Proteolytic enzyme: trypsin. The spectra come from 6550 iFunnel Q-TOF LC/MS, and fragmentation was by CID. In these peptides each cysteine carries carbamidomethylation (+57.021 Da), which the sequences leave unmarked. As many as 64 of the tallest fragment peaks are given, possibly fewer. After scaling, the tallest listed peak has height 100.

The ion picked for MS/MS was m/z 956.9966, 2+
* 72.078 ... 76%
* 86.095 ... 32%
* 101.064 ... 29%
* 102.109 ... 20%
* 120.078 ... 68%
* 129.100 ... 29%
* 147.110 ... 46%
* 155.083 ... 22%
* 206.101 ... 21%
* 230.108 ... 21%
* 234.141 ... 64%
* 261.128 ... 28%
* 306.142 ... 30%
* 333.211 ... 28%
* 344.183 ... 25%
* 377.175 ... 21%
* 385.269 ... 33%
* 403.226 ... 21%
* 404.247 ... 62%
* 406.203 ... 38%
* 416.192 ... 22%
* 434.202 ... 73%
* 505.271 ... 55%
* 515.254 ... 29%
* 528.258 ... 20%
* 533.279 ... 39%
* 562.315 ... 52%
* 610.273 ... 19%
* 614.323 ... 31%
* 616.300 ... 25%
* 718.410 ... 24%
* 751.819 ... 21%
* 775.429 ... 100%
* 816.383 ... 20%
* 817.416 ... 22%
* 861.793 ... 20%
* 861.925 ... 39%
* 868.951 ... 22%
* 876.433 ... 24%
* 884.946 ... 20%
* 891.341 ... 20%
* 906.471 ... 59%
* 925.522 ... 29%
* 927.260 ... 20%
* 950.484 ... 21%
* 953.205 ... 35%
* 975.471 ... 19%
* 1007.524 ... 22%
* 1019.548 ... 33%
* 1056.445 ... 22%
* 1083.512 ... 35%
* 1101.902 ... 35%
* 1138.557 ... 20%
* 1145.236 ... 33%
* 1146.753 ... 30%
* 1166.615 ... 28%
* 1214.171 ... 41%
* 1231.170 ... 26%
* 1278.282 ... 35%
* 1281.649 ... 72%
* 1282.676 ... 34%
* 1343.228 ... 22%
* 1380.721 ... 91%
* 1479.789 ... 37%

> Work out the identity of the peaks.
72.08 is imm V, 86.10 is imm L/I, 129.10 is y1-H2O, 147.11 is y1, 234.14 is y2, 306.14 is int(TGF), 333.21 is y3, 404.25 is y4, 416.19 is b5-H2O, 434.20 is b5, 515.25 is b6-H2O, 533.28 is b6, 562.32 is y6, 614.32 is b7-H2O, 718.41 is y8, 775.43 is y9, 876.43 is b9-H2O, 906.47 is y10, 1007.52 is b10, 1019.55 is y11, 1138.56 is b11, 1166.62 is y12, 1281.65 is y13, 1380.72 is y14, 1479.79 is y15

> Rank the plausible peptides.
GATGFVVDFLMGGVSAAVSK 99%

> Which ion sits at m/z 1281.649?
m/z 1281.649 is labelled y13, which refers to the last 13 residues (DFLMGGVSAAVSK), charge 1+.

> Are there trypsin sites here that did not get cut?
The peptide contains none.

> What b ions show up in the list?
b5, b6, b10 and b11.